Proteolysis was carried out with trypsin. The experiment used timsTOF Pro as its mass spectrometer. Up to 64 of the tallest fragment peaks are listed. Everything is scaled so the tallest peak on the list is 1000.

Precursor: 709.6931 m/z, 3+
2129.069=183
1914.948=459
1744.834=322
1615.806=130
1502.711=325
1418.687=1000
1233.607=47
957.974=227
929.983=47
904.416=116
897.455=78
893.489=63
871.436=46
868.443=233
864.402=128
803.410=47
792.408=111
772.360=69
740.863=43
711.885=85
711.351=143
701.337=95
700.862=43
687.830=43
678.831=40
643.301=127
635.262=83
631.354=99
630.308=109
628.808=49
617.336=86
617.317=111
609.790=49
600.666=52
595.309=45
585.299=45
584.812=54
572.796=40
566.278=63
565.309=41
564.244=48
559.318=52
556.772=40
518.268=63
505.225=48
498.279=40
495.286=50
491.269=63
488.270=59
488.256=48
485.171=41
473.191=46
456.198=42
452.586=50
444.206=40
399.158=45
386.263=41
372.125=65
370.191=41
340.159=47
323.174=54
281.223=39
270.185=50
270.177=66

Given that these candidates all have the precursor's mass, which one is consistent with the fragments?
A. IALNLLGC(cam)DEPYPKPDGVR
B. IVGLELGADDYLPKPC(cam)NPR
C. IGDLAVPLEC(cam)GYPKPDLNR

Answer: B (IVGLELGADDYLPKPC(cam)NPR).

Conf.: probable
Fragment assignments: 270.185 is b(3), 491.269 is y(8)(2+), 572.796 is y(9)(2+), 630.308 is y(10)(2+), 643.301 is y(5), 678.831 is y(11)-H2O(2+), 687.830 is y(11)(2+), 864.402 is y(15)-NH3(2+), 868.443 is y(7), 871.436 is b(16)(2+), 957.974 is y(17)(2+), 1502.711 is y(13), 1615.806 is y(14), 1744.834 is y(15), 1914.948 is y(17)